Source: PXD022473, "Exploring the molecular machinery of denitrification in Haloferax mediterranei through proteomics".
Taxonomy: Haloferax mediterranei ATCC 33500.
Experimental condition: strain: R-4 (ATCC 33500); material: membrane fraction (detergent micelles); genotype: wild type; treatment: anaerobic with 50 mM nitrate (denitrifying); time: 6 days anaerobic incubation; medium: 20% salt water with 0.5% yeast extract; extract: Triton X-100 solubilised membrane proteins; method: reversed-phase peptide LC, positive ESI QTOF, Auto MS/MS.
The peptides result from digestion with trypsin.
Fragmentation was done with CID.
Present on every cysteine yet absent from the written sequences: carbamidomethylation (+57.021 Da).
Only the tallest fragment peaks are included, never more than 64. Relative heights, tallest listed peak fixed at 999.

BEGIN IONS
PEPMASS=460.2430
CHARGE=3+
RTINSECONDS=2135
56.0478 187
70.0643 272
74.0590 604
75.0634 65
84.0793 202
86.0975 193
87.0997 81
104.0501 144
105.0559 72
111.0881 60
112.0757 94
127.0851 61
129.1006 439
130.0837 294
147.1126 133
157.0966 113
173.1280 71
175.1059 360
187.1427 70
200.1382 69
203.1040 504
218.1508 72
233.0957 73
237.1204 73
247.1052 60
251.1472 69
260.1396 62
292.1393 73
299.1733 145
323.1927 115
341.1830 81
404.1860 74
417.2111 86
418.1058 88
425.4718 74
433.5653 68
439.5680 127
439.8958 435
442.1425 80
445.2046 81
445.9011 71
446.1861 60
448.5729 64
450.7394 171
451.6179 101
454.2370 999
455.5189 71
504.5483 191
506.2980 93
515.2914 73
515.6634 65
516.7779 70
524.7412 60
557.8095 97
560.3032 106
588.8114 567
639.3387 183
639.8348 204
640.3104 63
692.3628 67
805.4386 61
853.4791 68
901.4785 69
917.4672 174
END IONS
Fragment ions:
| m/z | ion |
|---|---|
| 147.1126 | y1 |
| 74.0590 | y1++ |
| 218.1508 | y2 |
| 560.3032 | y5 |
| 901.4785 | y8 |
| 515.2914 | y9++ |
| 588.8114 | y10++ |
| 639.3387 | y11++ |
| 203.1040 | b2 |
| 524.7412 | b9++ |
| 129.1006 | y1-H2O |
| 130.0837 | y1-NH3 |
| 200.1382 | y2-H2O |
| 175.1059 | a2 |
| 454.2370 | precursor-H2O+++ |
| 299.1733 | internal-NIA |
| 70.0643 | immonium P |
| 84.0793 | immonium K-NH3 |
| 86.0975 | immonium L/I |
| 104.0501 | immonium M |
| 639.8348 | y11++ isotope |
Proposed sequence: TTM[Oxidation]KPLMDNIAK (55%); TTMKPLM[Oxidation]DNIAK (45%)
Observed mass: 1377.707 Da